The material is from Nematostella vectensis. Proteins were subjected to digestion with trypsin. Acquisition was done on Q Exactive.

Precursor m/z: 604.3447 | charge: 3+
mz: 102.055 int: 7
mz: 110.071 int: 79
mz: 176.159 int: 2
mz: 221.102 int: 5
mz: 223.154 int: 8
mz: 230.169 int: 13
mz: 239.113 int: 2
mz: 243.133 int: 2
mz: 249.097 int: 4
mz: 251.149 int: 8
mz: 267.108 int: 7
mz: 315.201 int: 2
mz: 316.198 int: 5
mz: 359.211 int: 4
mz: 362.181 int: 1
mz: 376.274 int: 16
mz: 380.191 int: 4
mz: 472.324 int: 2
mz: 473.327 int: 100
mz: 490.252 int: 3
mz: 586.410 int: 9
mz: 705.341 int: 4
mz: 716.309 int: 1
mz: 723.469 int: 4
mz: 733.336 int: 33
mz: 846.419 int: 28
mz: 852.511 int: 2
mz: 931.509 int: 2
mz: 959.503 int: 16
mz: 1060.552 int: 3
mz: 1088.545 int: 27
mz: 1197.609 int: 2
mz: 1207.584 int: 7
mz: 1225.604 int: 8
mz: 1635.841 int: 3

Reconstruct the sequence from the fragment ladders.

The 3+ precursor ion, m/z 604.3447, has neutral mass 1810.012 Da.

From a start of water plus a proton (19.018), the y ions read from the C-terminal end:
y1 376.274: +357.256 = K(+229.16)
y2 473.327: +97.053 = P
y3 586.410: +113.083 = L/I
y4 723.469: +137.059 = H
y5 852.511: +129.042 = E
MH+ minus the last y ion: 958.51 = a gap that this step does not resolve

b series | from N-terminus | start H+ (1.007):
b1 359.211: +358.204 = E with the terminal +229.16
b2 490.252: +131.041 = M
b4 733.336: +243.084 = a gap that may be D + Q, or E + N, or G + W (this step gives no order)
b5 846.419: +113.083 = L/I
b6 959.503: +113.084 = L/I
b7 1088.545: +129.042 = E
b8 1225.604: +137.059 = H
Last b ion to whole peptide (MH+, less water): 567.40 = a gap that this step does not resolve

Combined: (tmt)-EM[243.084]LLEHLPK(tmt). These steps give only the mass of each gap. Mass does not tell L from I, so L stands for either.

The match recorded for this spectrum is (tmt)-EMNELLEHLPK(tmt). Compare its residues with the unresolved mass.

- NE: calculated 243.086, observed 243.084
The whole peptide comes to 1810.006 Da, against 1810.012 measured.

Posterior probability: 99%
Annotated peaks:
y1 +K(tmt) 376.274
y2 +P 473.327
y3 +L 586.410
y4 +H 723.469
y5 +E 852.511
b1 +(tmt)-E 359.211
b2 +M 490.252
b4 +NE 733.336
b5 +L 846.419
b6 +L 959.503
b7 +E 1088.545
b8 +H 1225.604
b4-NH3 716.309
b8-H2O 1207.584
a4 705.341
a6 931.509
a7 1060.552
a8 1197.609
internal HL-CO 223.154
internal EH-CO 239.113
internal EL 243.133
internal EH-H2O 249.097
internal HL 251.149
internal EH 267.108
internal LEH-H2O 362.181
internal LEH 380.191
imm. E 102.055
imm. H 110.071
tag ion 230.169